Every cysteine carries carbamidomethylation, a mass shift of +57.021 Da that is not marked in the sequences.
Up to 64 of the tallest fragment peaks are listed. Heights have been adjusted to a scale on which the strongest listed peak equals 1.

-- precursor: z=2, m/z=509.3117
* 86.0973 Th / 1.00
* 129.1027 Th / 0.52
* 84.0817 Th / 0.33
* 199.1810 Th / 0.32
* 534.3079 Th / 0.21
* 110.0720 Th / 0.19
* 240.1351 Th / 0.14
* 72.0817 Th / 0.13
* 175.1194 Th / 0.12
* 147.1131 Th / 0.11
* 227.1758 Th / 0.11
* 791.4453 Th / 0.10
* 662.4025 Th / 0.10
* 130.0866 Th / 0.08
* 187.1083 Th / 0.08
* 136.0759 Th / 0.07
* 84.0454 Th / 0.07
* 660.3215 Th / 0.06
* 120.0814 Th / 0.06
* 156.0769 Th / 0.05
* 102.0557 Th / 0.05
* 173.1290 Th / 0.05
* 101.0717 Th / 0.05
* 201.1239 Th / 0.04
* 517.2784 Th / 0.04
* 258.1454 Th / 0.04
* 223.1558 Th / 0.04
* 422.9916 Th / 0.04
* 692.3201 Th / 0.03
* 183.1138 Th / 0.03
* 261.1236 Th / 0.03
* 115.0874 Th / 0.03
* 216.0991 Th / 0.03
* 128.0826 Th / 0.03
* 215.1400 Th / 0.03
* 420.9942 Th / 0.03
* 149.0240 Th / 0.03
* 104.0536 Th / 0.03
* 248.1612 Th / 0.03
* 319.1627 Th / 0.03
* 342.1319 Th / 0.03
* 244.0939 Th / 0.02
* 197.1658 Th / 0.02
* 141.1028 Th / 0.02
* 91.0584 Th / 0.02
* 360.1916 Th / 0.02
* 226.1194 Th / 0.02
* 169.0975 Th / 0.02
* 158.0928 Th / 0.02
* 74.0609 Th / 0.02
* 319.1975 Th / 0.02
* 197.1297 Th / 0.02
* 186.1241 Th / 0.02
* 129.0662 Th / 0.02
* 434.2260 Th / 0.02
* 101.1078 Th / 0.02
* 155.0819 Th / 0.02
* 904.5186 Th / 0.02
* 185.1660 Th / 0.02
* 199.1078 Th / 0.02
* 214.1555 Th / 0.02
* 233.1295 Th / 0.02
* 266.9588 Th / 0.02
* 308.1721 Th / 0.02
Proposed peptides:
#1 LLEKPYVR (very high, 99%)
Mods: none | Elemental formula: C48H80N12O12 | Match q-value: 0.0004 | Protein: Protein PRRC2C (PRRC2C, Q9Y520) | Location: 1317-1324
Peak annotations:
y1 175.1194
y4 534.3079
y5 662.4025
y6 791.4453
y7 904.5186
b2 227.1758
y1-NH3 158.0928
y4-NH3 517.2784
a2 199.1810
int. PY-CO 233.1295
int. EK-H2O 240.1351
int. EK 258.1454
int. PY 261.1236
int. PYV 360.1916
immonium V 72.0817
immonium E-H2O 84.0454
immonium K-NH3 84.0817
immonium L/I 86.0973
immonium K 101.1078
immonium E 102.0557
immonium Y 136.0759

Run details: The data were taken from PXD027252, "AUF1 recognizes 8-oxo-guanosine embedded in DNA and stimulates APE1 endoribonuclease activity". The sample analysed here came from Homo sapiens. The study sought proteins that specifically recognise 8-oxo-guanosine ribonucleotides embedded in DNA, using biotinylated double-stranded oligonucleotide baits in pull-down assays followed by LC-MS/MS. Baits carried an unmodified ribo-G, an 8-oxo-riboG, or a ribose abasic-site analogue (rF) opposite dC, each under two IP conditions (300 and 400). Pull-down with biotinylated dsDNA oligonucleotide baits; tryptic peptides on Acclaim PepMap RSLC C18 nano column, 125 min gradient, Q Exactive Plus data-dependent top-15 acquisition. The proteins had been digested by trypsin. Precursor fragmentation: HCD.